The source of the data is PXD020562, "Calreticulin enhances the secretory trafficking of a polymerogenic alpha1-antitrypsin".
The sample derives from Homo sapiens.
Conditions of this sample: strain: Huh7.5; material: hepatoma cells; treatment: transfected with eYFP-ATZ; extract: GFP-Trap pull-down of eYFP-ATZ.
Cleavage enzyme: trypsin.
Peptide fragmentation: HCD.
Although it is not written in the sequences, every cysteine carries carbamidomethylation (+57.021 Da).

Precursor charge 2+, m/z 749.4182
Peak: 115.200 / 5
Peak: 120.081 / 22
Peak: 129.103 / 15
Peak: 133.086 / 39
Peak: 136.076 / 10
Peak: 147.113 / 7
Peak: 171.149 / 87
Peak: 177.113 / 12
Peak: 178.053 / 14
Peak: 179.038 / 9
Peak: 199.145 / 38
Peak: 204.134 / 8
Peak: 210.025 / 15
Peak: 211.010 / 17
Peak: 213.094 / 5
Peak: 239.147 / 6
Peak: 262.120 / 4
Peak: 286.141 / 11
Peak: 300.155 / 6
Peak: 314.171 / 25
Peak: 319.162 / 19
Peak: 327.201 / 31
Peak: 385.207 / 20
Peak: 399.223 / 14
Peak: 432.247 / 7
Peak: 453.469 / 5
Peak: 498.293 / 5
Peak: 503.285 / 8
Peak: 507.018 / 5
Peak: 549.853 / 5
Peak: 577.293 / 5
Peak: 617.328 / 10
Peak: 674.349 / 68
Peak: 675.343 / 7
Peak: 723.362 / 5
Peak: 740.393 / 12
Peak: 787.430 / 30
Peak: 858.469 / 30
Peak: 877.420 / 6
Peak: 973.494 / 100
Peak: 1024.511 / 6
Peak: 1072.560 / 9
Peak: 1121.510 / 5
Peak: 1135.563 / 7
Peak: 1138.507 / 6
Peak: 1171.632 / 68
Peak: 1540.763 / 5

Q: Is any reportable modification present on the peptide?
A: No, there is none to report.

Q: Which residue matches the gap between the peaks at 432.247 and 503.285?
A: The gap is 71.038, which matches alanine (A), residue mass 71.037.

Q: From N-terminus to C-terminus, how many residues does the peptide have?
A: The peptide has 15 residues.

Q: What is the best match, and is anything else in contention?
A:
1) LGRVVDALGNAIDGK	99%

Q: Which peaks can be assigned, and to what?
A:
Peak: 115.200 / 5 none
Peak: 120.081 / 22 none
Peak: 129.103 / 15 y1-H2O
Peak: 133.086 / 39 none
Peak: 136.076 / 10 none
Peak: 147.113 / 7 y1
Peak: 171.149 / 87 int(VV-CO)
Peak: 177.113 / 12 none
Peak: 178.053 / 14 none
Peak: 179.038 / 9 none
Peak: 199.145 / 38 int(VV)
Peak: 204.134 / 8 y2
Peak: 210.025 / 15 none
Peak: 211.010 / 17 none
Peak: 213.094 / 5 none
Peak: 239.147 / 6 none
Peak: 262.120 / 4 none
Peak: 286.141 / 11 int(VDA)
Peak: 300.155 / 6 int(DAL)
Peak: 314.171 / 25 int(VVD)
Peak: 319.162 / 19 y3
Peak: 327.201 / 31 none
Peak: 385.207 / 20 int(VVDA)
Peak: 399.223 / 14 int(VDAL)
Peak: 432.247 / 7 y4
Peak: 453.469 / 5 none
Peak: 498.293 / 5 b10^2+
Peak: 503.285 / 8 y5
Peak: 507.018 / 5 none
Peak: 549.853 / 5 none
Peak: 577.293 / 5 none
Peak: 617.328 / 10 y6
Peak: 674.349 / 68 y7
Peak: 675.343 / 7 none
Peak: 723.362 / 5 none
Peak: 740.393 / 12 none
Peak: 787.430 / 30 y8
Peak: 858.469 / 30 y9
Peak: 877.420 / 6 none
Peak: 973.494 / 100 y10
Peak: 1024.511 / 6 none
Peak: 1072.560 / 9 y11
Peak: 1121.510 / 5 none
Peak: 1135.563 / 7 none
Peak: 1138.507 / 6 none
Peak: 1171.632 / 68 y12
Peak: 1540.763 / 5 none

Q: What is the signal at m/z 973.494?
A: At m/z 973.494: y10, corresponding to the last 10 residues (DALGNAIDGK), charge 1+.

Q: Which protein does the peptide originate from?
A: ATP synthase F(1) complex subunit alpha, mitochondrial (ATP5F1A, P25705), residues 147 to 161.

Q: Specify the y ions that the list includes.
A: y1, y2, y3, y4, y5, y6, y7, y8, y9, y10, y11 and y12.